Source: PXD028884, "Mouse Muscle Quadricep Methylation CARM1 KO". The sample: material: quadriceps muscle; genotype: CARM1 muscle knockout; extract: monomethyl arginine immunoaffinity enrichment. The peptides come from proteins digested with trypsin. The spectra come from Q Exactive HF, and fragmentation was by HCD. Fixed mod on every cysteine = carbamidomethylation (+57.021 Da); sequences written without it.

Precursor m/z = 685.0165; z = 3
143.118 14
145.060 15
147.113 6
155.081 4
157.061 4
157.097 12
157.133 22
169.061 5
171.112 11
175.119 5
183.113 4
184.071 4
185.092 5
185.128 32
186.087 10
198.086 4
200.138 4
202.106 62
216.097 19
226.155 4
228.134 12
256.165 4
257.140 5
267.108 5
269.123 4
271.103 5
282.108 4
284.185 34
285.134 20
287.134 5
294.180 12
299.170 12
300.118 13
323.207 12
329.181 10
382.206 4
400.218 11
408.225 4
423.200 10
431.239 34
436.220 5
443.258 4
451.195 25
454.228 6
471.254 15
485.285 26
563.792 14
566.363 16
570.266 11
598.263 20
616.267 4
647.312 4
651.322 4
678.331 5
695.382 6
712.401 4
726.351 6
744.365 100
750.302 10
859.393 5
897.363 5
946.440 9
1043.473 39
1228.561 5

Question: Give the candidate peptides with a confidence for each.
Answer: IAATNLAGIGQPSDPSEHFK
Reliability: very high
Alternative assignments: none close

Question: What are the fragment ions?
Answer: 147.113 y1, 294.180 y2, 431.239 y3, 647.312 y5, 744.365 y6, 859.393 y7, 1043.473 y9, 1228.561 y11, 185.128 b2, 256.165 b3, 471.254 b5, 712.401 b8, 726.351 y6-H2O, 454.228 b5-NH3, 157.133 a2, 443.258 a5, 228.134 internal-GIG, 269.123 internal-ATN-H2O, 282.108 internal-PSD-H2O, 287.134 internal-ATN, 299.170 internal-NLA, 300.118 internal-PSD, 329.181 internal-TNL, 400.218 internal-ATNL, 451.195 internal-PSEH, 598.263 internal-PSEHF

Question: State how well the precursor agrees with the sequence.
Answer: Compared with the calculated m/z (685.0165), the error amounts to 0.0 ppm.

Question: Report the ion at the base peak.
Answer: The ion at m/z 744.365 is y6, corresponding to the last 6 residues (PSEHFK), charge 1+.

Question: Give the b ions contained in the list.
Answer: b2, b3, b5 and b8.